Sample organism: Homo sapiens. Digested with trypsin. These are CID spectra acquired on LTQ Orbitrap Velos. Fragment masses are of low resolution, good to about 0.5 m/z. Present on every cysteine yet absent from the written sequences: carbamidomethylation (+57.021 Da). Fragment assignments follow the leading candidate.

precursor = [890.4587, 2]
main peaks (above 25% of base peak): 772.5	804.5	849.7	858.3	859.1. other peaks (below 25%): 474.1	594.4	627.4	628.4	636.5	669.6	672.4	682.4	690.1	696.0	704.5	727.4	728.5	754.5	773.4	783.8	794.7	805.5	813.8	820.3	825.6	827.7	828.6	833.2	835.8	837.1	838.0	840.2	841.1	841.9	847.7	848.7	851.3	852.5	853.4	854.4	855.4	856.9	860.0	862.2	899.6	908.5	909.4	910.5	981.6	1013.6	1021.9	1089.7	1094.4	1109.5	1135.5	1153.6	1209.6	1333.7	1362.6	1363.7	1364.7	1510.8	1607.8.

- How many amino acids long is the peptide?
  16 residues long.

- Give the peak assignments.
  627.4 -> y5, 1013.6 -> y9, 1363.7 -> y12 +PSR(+10), 682.4 -> y12(2+), 804.5 -> y14(2+) +PM(ox), 855.4 -> y15(2+) +T, 1153.6 -> b11, 899.6 -> y8-NH3, 1135.5 -> b11-H2O, 628.4 -> y5 isotope, 1364.7 -> y12 isotope

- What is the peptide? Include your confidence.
  1. ATPM(ox)PSR(+10)PSTTPFIDK(+8) - 0.95

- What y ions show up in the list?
  y5, y9, y12, y14 and y15.

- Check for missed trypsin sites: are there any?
  Zero missed sites.

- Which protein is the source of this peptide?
  Microtubule-associated protein 4 (MAP4, P27816), residues 891 to 906.

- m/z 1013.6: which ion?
  The ion observed at m/z 1013.6 is y9. It represents the last 9 residues (PSTTPFIDK), charge 1+.